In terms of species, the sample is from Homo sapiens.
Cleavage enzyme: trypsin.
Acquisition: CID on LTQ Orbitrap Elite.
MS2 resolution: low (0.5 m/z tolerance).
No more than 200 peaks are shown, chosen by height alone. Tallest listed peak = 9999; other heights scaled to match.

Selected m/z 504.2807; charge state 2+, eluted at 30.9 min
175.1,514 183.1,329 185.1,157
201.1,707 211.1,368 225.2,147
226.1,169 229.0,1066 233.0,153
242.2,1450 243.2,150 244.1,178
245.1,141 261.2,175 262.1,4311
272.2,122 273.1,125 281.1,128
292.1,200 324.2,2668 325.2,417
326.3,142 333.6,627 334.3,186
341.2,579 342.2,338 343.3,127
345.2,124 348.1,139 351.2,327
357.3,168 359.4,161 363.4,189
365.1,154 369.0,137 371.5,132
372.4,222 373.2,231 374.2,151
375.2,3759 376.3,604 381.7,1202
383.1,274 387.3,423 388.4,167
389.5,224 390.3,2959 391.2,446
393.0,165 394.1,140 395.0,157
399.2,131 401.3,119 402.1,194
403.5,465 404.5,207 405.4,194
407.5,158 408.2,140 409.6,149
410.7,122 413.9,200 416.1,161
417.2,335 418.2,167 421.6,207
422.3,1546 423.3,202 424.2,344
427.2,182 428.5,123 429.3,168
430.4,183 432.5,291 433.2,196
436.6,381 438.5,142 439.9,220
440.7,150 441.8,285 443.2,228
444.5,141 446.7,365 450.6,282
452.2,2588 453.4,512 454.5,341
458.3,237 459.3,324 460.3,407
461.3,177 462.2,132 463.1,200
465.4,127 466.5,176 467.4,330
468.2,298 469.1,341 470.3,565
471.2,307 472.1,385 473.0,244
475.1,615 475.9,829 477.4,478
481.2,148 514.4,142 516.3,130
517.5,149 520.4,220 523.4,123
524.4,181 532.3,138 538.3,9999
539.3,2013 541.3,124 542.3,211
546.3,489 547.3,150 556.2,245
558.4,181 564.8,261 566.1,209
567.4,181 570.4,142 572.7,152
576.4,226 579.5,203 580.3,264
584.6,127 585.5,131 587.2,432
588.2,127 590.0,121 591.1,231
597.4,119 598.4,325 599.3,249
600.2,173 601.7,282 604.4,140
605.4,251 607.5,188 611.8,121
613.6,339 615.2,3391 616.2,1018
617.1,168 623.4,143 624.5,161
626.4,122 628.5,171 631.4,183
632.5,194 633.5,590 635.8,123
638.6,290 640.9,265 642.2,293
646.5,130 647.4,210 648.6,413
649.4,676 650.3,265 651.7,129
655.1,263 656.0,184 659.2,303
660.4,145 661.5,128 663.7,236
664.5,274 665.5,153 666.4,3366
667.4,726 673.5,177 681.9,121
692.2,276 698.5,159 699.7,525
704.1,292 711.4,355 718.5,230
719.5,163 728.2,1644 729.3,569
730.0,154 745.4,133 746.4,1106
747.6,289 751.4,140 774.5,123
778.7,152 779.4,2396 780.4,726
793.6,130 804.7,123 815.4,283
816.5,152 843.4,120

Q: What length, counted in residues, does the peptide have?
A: Its length is 8 residues.

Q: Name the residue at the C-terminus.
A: Arginine, R.

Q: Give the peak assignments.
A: 175.1 = y(1), 262.1 = y(2), 375.2 = y(3), 538.3 = y(4), 666.4 = y(5), 779.4 = y(6), 390.3 = y(6)++, 229.0 = b(2), 470.3 = b(4), 746.4 = b(6), 211.1 = b(2)-H2O, 324.2 = b(3)-H2O, 452.2 = b(4)-H2O, 815.4 = b(7)-H2O, 201.1 = a(2), 376.3 = y(3) isotope, 453.4 = b(4)-H2O isotope, 539.3 = y(4) isotope, 667.4 = y(5) isotope, 747.6 = b(6) isotope, 780.4 = y(6) isotope, 816.5 = b(7)-H2O isotope

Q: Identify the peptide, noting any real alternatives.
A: EVLQYLSR - confident

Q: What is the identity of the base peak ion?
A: At m/z 538.3: y(4), corresponding to the last 4 residues (YLSR), charge 1+.

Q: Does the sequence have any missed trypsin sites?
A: No missed cleavages.

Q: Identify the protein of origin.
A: Class E basic helix-loop-helix protein 41 (BHLHE41, Q9C0J9), residues 141 to 148.

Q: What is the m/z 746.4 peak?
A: m/z 746.4 is assigned as b(6), that is, the first 6 residues (EVLQYL), charge 1+.